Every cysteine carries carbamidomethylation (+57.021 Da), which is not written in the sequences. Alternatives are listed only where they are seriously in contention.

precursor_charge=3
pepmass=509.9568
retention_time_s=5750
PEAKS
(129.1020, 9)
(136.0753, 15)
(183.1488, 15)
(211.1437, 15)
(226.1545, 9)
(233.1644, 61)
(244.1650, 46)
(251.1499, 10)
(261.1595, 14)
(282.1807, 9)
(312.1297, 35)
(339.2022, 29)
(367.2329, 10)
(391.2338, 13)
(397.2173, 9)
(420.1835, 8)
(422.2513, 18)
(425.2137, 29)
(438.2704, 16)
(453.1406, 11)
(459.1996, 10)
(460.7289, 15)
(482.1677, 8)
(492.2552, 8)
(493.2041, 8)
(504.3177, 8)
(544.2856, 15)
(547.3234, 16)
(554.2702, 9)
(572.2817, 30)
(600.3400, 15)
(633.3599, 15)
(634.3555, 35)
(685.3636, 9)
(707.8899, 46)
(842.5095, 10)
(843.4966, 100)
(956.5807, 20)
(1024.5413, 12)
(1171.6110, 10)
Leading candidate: LFSSHLPIQ(+0.98)LFPK - 99%
Modified residues: deamidation on Q9 | Molecular formula: C75H114N16O18 | Share of listed intensity explained: 79% | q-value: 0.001 | From protein: Sulfotransferase 2A1 (SULT2A1, Q06520) | Residues: 95-107 | Species: Homo sapiens
Explained peaks:
129.1020	y(1)-H2O
183.1488	internal LP-CO
211.1437	internal LP
226.1545	y(2)-H2O
233.1644	a(2)
244.1650	y(2)
251.1499	internal HL
261.1595	b(2)
312.1297	internal SSH
391.2338	y(3)
422.2513	y(7)^2
425.2137	internal SSHL
459.1996	internal FSSH
504.3177	y(4)
544.2856	a(5)
547.3234	y(9)^2
554.2702	b(5)-H2O
572.2817	b(5)
600.3400	internal PIQ(+0.98)LF
633.3599	y(5)
634.3555	y(11)^2
685.3636	b(6)
707.8899	y(12)^2
843.4966	y(7)
956.5807	y(8)
1024.5413	b(9)

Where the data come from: Source organism: Homo sapiens. The digest was prepared with trypsin. Tandem mass spectra were obtained on Orbitrap Fusion Lumos by means of HCD fragmentation.